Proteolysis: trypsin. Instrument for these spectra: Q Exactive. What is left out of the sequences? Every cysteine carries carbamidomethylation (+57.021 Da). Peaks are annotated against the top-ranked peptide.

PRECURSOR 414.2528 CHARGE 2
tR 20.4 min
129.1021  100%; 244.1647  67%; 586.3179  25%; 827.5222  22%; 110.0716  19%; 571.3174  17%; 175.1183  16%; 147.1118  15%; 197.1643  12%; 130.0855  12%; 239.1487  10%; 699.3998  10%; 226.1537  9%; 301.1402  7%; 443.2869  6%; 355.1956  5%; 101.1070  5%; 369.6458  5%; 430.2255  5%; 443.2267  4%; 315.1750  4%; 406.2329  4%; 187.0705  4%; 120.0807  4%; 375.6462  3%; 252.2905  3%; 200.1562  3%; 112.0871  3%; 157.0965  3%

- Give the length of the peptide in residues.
  Residues: 8.

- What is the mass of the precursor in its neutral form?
  826.491 Da, calculated as (m/z − 1.00728) × 2.

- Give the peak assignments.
  147.1118 is y1 +K | 244.1647 is y2 +P | 430.2255 is y4 +GE | 586.3179 is y6 +GV | 699.3998 is y7 +I | 129.1021 is y1-H2O | 130.0855 is y1-NH3 | 226.1537 is y2-H2O | 355.1956 is y3-H2O | 101.1070 is a1

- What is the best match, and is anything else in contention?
  KIGVGEPK (prob. 99%)

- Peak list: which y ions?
  y1, y2, y4, y6 and y7.

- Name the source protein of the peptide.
  Molybdate ABC transporter, periplasmic molybdate-binding protein (HMPREF9195_00632, A0AA87TFT7, Treponema medium), residues 140 to 147.

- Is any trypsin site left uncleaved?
  Missed cleavages: 1; C-terminal to K1.

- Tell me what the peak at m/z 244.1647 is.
  The m/z 244.1647 peak is y2, meaning the last 2 residues (PK), charge 1+.